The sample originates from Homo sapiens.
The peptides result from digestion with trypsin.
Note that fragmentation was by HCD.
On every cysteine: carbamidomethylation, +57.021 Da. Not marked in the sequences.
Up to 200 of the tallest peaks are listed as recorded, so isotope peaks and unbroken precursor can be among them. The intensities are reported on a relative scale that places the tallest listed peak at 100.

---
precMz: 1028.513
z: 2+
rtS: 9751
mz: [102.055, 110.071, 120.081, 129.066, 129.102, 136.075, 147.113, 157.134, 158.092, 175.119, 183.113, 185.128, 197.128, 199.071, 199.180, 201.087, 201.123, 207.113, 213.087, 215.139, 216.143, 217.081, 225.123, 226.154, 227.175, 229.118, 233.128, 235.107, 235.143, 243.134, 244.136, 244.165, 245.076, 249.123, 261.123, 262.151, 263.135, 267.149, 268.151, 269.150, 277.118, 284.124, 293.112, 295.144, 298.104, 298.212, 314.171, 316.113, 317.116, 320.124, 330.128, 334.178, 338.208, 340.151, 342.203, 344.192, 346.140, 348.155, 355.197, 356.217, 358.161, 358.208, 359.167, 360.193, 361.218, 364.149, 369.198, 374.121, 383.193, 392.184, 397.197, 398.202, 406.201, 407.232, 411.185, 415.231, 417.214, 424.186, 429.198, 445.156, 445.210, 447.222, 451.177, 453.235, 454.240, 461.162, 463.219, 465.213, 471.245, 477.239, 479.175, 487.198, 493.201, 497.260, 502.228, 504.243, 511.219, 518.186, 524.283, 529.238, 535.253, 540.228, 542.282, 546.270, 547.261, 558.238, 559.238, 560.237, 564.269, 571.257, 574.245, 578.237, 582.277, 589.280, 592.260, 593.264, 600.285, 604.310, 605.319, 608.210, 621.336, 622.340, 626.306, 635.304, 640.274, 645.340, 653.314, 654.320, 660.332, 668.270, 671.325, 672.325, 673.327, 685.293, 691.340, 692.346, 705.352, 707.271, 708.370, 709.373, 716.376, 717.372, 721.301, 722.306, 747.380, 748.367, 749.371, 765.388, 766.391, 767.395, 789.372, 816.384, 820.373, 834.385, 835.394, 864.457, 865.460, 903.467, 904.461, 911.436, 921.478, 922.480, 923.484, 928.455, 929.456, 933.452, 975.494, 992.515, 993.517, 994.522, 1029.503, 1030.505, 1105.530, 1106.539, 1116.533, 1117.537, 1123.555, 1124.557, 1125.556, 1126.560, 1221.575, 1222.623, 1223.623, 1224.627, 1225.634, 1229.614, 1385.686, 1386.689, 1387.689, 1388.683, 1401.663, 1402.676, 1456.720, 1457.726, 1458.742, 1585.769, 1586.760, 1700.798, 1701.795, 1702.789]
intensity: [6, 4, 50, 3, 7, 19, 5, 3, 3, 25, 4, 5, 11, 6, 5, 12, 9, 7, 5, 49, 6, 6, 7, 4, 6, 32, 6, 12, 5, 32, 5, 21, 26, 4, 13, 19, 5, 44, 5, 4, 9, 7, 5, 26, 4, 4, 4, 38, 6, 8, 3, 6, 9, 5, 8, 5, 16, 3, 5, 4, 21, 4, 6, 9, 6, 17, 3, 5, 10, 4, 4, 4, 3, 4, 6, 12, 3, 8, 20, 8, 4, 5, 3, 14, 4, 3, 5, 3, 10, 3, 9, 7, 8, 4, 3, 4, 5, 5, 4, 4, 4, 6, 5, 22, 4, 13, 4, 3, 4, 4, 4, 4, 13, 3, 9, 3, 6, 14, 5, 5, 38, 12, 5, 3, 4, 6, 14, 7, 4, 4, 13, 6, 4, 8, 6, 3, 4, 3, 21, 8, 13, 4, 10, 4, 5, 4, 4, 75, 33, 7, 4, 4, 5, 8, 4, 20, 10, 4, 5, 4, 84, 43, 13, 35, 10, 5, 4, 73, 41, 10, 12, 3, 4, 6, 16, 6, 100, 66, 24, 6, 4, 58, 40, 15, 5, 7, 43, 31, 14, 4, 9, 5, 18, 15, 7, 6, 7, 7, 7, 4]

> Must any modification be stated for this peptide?
The answer is no.

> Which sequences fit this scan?
EILDEAYVMAGVGSPYVSR, probability 99%

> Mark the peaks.
175.119 y1 | 262.151 y2 | 361.218 y3 | 524.283 y4 | 621.336 y5 | 708.370 y6 | 765.388 y7 | 864.457 y8 | 921.478 y9 | 992.515 y10 | 1123.555 y11 | 1222.623 y12 | 1385.686 y13 | 1456.720 y14 | 1585.769 y15 | 1700.798 y16 | 243.134 b2 | 356.217 b3 | 471.245 b4 | 600.285 b5 | 671.325 b6 | 834.385 b7 | 933.452 b8 | 158.092 y1-NH3 | 344.192 y3-NH3 | 604.310 y5-NH3 | 691.340 y6-NH3 | 747.380 y7-H2O | 748.367 y7-NH3 | 903.467 y9-H2O | 904.461 y9-NH3 | 975.494 y10-NH3 | 1106.539 y11-NH3 | 225.123 b2-H2O | 338.208 b3-H2O | 453.235 b4-H2O | 582.277 b5-H2O | 653.314 b6-H2O | 816.384 b7-H2O | 102.055 a1 | 215.139 a2 | 129.066 int(AG) | 199.180 int(IL-CO) | 201.087 int(EA) | 201.123 int(LD-CO) | 207.113 int(AY-CO) | 217.081 int(DE-CO) | 227.175 int(IL) | 229.118 int(LD) | 233.128 int(PY-CO) | 235.107 int(AY) | 245.076 int(DE) | 261.123 int(PY) | 298.104 int(DEA-H2O) | 316.113 int(DEA) | 334.178 int(AYV) | 340.151 int(LDE-H2O) | 342.203 int(ILD) | 346.140 int(EAY-H2O) | 348.155 int(SPY) | 358.161 int(LDE) | 360.193 int(PYV) | 364.149 int(EAY) | 429.198 int(LDEA) | 447.222 int(SPYV) | 463.219 int(EAYV) | 465.213 int(AYVM) | 479.175 int(DEAY) | 136.075 immonium Y | 216.143 a2 M+1 | 244.136 b2 M+1 | 317.116 int(DEA) M+1 | 359.167 int(LDE) M+1 | 454.240 b4-H2O M+1 | 605.319 y5-NH3 M+1 | 622.340 y5 M+1 | 654.320 b6-H2O M+1 | 672.325 b6 M+1 | 673.327 b6 M+2 | 692.346 y6-NH3 M+1 | 709.373 y6 M+1 | 749.371 y7-NH3 M+1 | 766.391 y7 M+1 | 767.395 y7 M+2 | 835.394 b7 M+1 | 865.460 y8 M+1 | 922.480 y9 M+1 | 923.484 y9 M+2 | 993.517 y10 M+1 | 994.522 y10 M+2 | 1124.557 y11 M+1 | 1125.556 y11 M+2 | 1126.560 y11 M+3 | 1223.623 y12 M+1 | 1224.627 y12 M+2 | 1225.634 y12 M+3 | 1386.689 y13 M+1 | 1387.689 y13 M+2 | 1388.683 y13 M+3 | 1457.726 y14 M+1 | 1586.760 y15 M+1 | 1701.795 y16 M+1 | 1702.789 y16 M+2